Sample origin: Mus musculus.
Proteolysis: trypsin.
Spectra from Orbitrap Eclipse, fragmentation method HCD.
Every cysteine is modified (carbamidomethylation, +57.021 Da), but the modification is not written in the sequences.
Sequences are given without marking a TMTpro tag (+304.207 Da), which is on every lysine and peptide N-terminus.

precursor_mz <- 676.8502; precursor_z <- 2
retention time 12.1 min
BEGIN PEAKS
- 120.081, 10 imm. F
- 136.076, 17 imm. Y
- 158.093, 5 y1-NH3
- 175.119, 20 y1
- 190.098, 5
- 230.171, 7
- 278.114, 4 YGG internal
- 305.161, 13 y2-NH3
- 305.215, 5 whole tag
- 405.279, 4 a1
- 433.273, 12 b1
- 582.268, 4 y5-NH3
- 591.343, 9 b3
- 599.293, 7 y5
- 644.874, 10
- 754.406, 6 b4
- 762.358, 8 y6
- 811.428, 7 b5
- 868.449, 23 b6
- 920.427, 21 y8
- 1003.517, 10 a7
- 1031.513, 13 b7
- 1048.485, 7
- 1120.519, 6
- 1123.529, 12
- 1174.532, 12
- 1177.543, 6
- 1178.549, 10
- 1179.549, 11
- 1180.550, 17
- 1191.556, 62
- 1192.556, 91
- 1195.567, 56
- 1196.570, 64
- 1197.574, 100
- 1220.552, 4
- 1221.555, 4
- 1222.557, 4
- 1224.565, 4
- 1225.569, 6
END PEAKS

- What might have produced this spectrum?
  QGTYGGYFR, firm, 99%